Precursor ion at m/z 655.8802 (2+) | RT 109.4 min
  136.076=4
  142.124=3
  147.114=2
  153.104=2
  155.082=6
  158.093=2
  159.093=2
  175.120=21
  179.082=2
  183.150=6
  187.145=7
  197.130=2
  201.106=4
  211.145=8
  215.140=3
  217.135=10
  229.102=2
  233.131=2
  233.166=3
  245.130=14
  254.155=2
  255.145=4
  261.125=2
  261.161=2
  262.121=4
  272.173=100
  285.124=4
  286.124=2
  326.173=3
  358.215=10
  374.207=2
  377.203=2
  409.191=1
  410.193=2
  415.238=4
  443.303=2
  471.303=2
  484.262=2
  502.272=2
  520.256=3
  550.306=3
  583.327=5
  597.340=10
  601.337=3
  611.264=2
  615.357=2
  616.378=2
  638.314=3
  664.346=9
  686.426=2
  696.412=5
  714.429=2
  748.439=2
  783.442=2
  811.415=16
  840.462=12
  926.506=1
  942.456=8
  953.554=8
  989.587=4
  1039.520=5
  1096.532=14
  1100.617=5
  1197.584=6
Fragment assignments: 175.120 [y1+ +R], 272.173 [y2+ +P], 597.340 [y5+ +PID], 696.412 [y6+ +V], 783.442 [y7+ +S], 840.462 [y8+ +G], 953.554 [y9+ +L], 1100.617 [y10+ +F], 211.145 [b2+ +IP], 358.215 [b3+ +F], 471.303 [b4+ +L], 615.357 [b6+ +GS], 714.429 [b7+ +V], 158.093 [y1-NH3+], 255.145 [y2-NH3+], 183.150 [a2+], 443.303 [a4+], 686.426 [a7+], 197.130 [int. VP], 217.135 [int. PF-CO], 233.166 [int. FL-CO], 245.130 [int. PF], 261.161 [int. FL], 326.173 [int. PID], 415.238 [int. PFLG], 502.272 [int. PFLGS], 601.337 [int. PFLGSV]
Putative IDs:
1. IPFLGSVPIDPR - 99%
Chemical formula: C62H99N15O16 | Monoisotopic mass: 1309.7394 Da | Precursor mass error: +4.9 ppm | Explained intensity: 63% | Backbone bonds with an ion: 8 of 11 | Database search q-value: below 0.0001 | Observed mass: 1309.746 Da
Looks chimeric with: ITGPMFNFLDR, 2+, precursor 655.84. Ions: 215.140 [b2+], 550.306 [y4+], 664.346 [y5+], 811.415 [y6+], 942.456 [y7+], 1096.532 [y9+], 1197.584 [y10+]

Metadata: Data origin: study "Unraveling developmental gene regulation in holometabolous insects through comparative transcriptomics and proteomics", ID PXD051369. The material is from Bombyx mori. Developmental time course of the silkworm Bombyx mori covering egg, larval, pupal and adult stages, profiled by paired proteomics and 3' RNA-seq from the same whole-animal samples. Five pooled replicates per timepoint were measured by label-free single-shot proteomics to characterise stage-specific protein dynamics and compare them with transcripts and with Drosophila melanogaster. The digesting enzyme was trypsin. The instrument in this experiment was Orbitrap Exploris 480; ions were fragmented by HCD.